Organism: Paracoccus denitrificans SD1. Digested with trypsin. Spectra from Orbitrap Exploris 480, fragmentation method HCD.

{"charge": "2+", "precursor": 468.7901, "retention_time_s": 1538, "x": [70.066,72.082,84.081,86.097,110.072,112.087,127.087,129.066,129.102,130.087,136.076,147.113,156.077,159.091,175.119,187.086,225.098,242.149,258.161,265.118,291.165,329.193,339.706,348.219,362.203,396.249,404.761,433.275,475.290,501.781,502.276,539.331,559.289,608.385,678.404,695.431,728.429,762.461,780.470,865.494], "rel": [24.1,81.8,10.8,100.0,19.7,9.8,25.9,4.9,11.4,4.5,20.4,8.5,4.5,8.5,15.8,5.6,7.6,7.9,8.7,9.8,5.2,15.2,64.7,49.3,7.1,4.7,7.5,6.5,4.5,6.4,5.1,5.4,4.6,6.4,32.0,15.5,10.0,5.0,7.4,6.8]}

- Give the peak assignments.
  175.119: y1 +R; 329.193: y3 +PG; 695.431: y6 +PIR; 348.219: y6^2+; 404.761: y7^2+ +L; 433.275: y8^2+ +G; 129.066: b2 +AG; 242.149: b3 +L; 608.385: b6 +PIR; 762.461: b8 +PG; 678.404: y6-17; 339.706: y6-17^2+; 396.249: y7-17^2+; 70.066: imm P; 86.097: imm L/I; 112.087: imm R-17

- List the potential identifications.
  - AGLPIRPGR | 99%

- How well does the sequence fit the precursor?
  m/z (calc) = 468.7905; error = -0.9 ppm.

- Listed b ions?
  b2, b3, b6 and b8.

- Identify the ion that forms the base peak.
  m/z 86.097 is assigned as imm L/I, that is, the immonium ion of leucine or isoleucine.

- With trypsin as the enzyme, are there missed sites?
  Zero missed sites.